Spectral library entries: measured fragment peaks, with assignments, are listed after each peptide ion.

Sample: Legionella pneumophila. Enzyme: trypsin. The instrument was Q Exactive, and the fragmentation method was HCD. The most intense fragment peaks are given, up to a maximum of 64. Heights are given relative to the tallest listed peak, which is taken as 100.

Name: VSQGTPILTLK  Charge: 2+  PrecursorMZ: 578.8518
101.071  55 "immonium Q"
105.066  12
110.072  11
120.081  50
129.102  23 "y1-H2O"
130.086  12 "y1-NH3"
136.076  20
147.113  36 "y1"
159.113  37 "a2"
166.086  15
169.097  11 "b2-H2O"
173.128  9
177.102  64
181.061  10
182.081  8
183.149  10 "PI-CO internal"
185.165  9
186.087  11 "QG internal"
187.108  28 "b2"
187.144  10
189.087  7
201.123  15
205.097  24
211.144  9 "PI internal"
216.098  32 "SQ internal"
217.082  8
223.108  13
227.103  8
251.150  8
258.124  10
259.127  10
260.197  15 "y2"
273.119  8 "SQG internal"
297.156  12 "b3-H2O"
301.114  7
302.365  15
320.124  19
324.228  8 "PIL internal"
342.736  16 "y6 2+"
356.156  9
361.244  31 "y3"
373.208  45
407.265  9
425.276  10 "TPIL internal"
467.790  10
468.280  8
474.329  30 "y4"
476.795  38 "y9-H2O 2+"
585.278  8
587.412  7 "y5"
608.311  8
678.419  7
684.466  100 "y6"
722.335  9
723.339  12
785.513  20 "y7"
824.524  20 "y8-H2O"
842.535  98 "y8"
896.531  8
951.450  14
953.567  23 "y9-NH3"
970.594  16 "y9"
1039.616  11 "y10-H2O"
1057.626  23 "y10"
Est. probability: 0.99

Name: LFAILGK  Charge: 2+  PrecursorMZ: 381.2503
111.045  1
111.081  1
120.081  100 "immonium F"
120.083  2
123.081  2
129.103  12 "y1-H2O"
130.087  5 "y1-NH3"
132.102  1
136.076  1
139.076  5
147.113  16 "y1"
157.134  9 "AI-CO internal"
169.086  2
171.113  1 "LG internal"
185.129  18 "AI internal"
186.124  10 "y2-H2O"
187.108  1 "y2-NH3"
189.124  2
191.118  3 "FA-CO internal"
199.181  2 "IL-CO internal"
204.135  59 "y2"
219.113  10 "FA internal"
227.176  2 "IL internal"
233.151  1
233.165  97 "a2"
242.150  2
253.191  1
261.160  23 "b2"
287.176  3
298.213  5 "AIL internal"
299.208  3 "y3-H2O"
302.357  4
302.368  10
312.192  1
317.219  70 "y3"
332.197  24 "b3"
355.235  3 "AILG internal"
389.219  4
417.286  2 "a4"
430.303  20 "y4"
445.282  3 "b4"
474.308  1
501.340  96 "y5"
648.409  49 "y6"
703.494  1
Est. probability: 0.99

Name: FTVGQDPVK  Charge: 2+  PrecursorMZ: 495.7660
101.071  3 "immonium Q"
110.072  4
120.081  94 "immonium F"
129.102  11 "y1-H2O"
130.050  2
130.086  6 "y1-NH3"
136.076  12
146.060  3
147.113  16 "y1"
159.092  15
169.133  5 "PV-CO internal"
173.128  16 "TV-CO internal"
175.071  5
175.119  6
176.107  59
182.081  3
183.113  4 "TV-H2O internal"
185.056  10
186.091  5
197.128  9 "PV internal"
201.123  7 "TV internal"
203.066  4
203.118  3
221.128  68 "a2"
226.118  5
231.113  29 "b2-H2O"
233.092  3
243.109  4
246.181  4 "y2"
249.123  31 "b2"
250.119  18
256.093  4
261.155  3
274.187  6
278.113  5
301.114  3 "GQD internal"
302.361  12
312.155  3 "DPV internal"
314.145  3
325.223  3 "y3-H2O"
330.181  6 "b3-H2O"
343.234  51 "y3"
391.197  7
400.182  7 "VGQD internal"
403.229  6
458.261  8 "y4"
469.241  2
486.267  24
514.262  2
529.309  7
531.289  16
586.320  4 "y5"
596.304  5
599.352  6
643.341  70 "y6"
676.377  5
712.435  5
717.368  14
742.409  100 "y7"
747.415  4
788.404  8
825.446  3 "y8-H2O"
843.457  30 "y8"
853.441  5
Est. probability: 0.99

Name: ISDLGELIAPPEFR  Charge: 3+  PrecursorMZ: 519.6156
101.060  11
102.055  9 "immonium E"
109.065  10
111.081  7
113.060  8
115.076  18
120.081  20 "immonium F"
123.081  16
125.060  6
137.096  7
139.075  10
141.102  10 "AP-CO internal"
149.045  11
153.091  6
155.107  7
157.086  6
165.091  7
166.086  15
167.055  15
169.086  27
169.097  6 "AP internal"
173.129  6 "a2"
175.119  7 "y1"
179.107  5
183.102  11
197.128  13
199.180  8 "LI-CO internal"
201.124  6 "b2"
225.112  5
225.123  9 "EL-H2O internal"
227.175  5 "LI internal"
243.134  4 "EL internal"
267.159  5
277.118  18 "EF internal"
281.051  11
299.061  66
299.149  9
300.061  8
300.155  16 "LGE internal"
302.365  21
316.150  9 "b3"
322.187  21 "y2"
323.171  26 "y5 2+"
344.976  9
359.028  8
413.239  9 "LGEL internal"
415.036  14
415.182  5 "DLGE internal"
429.234  4 "b4"
466.193  5
484.205  9
502.214  8
548.283  48 "y4"
570.277  6
587.304  6 "a6"
597.288  11 "b6-H2O"
615.299  27 "b6"
628.308  6 "y5-NH3"
645.336  100 "y5"
700.386  6 "a7"
710.372  9 "b7-H2O"
716.373  46 "y6"
728.382  20 "b7"
829.457  10 "y7"
Est. probability: 0.99

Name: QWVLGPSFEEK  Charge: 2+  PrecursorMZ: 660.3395
101.072  12 "a1"
110.072  100
120.081  62 "immonium F"
129.103  35 "y1-H2O"
130.065  21
136.076  40
143.082  12
143.118  11
147.113  15 "y1"
159.092  61 "immonium W"
166.087  35
169.097  15
171.077  14
173.129  15
175.119  11
182.082  23
185.165  19
187.144  17
188.071  17
199.181  24
200.140  11
201.124  22
205.097  12
212.103  19
213.160  12
215.139  11
219.080  17
227.176  20
230.114  21
244.093  12
257.140  19
269.140  19
270.124  14
277.119  14
284.125  21
285.135  27
287.151  26 "a2"
297.108  11
297.135  27 "b2-H2O"
298.119  15 "b2-NH3"
300.156  11
302.150  95
302.369  12
315.146  20 "b2"
335.139  21
341.146  19
369.193  12
396.203  20 "b3-H2O"
397.188  31 "y7 2+"
414.214  17 "b3"
465.199  15
470.681  11
484.679  19
539.306  15
554.331  23
651.331  37 "precursor-H2O 2+"
736.353  26 "y6"
793.374  79 "y7"
807.401  14
831.292  35
841.422  12
906.459  52 "y8"
968.350  15
1005.527  33 "y9"
Est. probability: 0.98